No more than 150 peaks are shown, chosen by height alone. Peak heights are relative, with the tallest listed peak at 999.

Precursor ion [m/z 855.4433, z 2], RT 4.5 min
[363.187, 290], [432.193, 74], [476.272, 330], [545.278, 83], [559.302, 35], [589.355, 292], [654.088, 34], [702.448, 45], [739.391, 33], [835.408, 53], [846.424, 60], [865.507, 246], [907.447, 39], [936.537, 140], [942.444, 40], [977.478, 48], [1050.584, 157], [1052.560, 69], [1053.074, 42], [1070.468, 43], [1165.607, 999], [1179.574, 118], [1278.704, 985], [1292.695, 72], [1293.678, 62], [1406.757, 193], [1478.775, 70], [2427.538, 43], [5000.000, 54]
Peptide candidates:
1. MTAQLDNAYILLTDK [very high, 99%]
Mods: none
Formula: C75H124N18O25S
Theoretical neutral mass: 1708.8706 Da
Error: +0.9 ppm
Share of listed intensity explained: 83%
Species: Helicobacter pylori
Residues whose order the peaks leave open: M1-T2, T13-K15
Assignments:
y3+	363.187
b4+	432.193
y4+	476.272
b5+	545.278
y5+	589.355
y6+	702.448
y13++	739.391
precursor-H2O++	846.424
y7+	865.507
y8+	936.537
y9+	1050.584
y10+	1165.607
y11+	1278.704
y12+	1406.757

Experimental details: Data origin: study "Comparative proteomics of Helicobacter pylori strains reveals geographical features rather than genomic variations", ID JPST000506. Conditions of this sample: organism: Helicobacter pylori. Digestion protease: trypsin.